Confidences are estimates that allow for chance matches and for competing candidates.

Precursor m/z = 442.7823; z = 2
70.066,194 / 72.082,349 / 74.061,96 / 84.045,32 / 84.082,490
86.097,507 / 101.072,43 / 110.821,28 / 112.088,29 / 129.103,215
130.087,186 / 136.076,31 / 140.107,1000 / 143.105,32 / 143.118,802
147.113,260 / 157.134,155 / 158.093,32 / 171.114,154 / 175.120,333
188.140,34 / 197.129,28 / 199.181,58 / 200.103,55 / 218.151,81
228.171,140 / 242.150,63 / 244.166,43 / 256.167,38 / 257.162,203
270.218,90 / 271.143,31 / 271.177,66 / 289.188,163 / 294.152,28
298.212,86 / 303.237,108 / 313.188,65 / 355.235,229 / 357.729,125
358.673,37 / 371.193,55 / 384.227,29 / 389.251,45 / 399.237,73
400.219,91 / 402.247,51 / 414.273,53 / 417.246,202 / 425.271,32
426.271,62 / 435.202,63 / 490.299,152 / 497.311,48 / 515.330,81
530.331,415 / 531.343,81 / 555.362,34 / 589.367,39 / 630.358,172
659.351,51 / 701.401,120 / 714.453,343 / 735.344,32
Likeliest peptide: GLK(prop)IQAAK
How sure: 90%
PTMs: propionylation on K3
Molecular formula: C40H73N11O11
Mass error: +1.1 ppm
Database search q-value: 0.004
Organism: Homo sapiens
Neutral mass: 883.550 Da
Fragment ions: 143.118 a_2; 86.097 Imm-L/I; 84.082 Imm-K-NH3; 530.331 y_5; 714.453 y_6; 147.113 y_1; 355.235 b_3; 129.103 y_1-H2O; 417.246 y_4; 130.087 y_1-NH3; 289.188 y_3; 171.114 b_2; 357.729 y_6++; 400.219 y_4-NH3; 218.151 y_2; 399.237 y_4-H2O; 271.177 y_3-H2O; 313.188 IQA internal; 426.271 K(prop)IQ internal; 414.273 y_7++; 497.311 K(prop)IQA internal; 101.072 Imm-Q; 84.045 Imm-Q-NH3; 271.143 QAA internal; 384.227 IQAA internal

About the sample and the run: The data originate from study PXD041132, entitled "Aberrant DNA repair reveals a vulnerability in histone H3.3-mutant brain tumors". Sampled organism(s): Homo sapiens. Sample conditions: strain: U2OS; material: cells (histone gel bands from total extract). Peptides were generated by digestion with trypsin. The peptide ions were fragmented by HCD; the mass spectrometer was Q Exactive HF.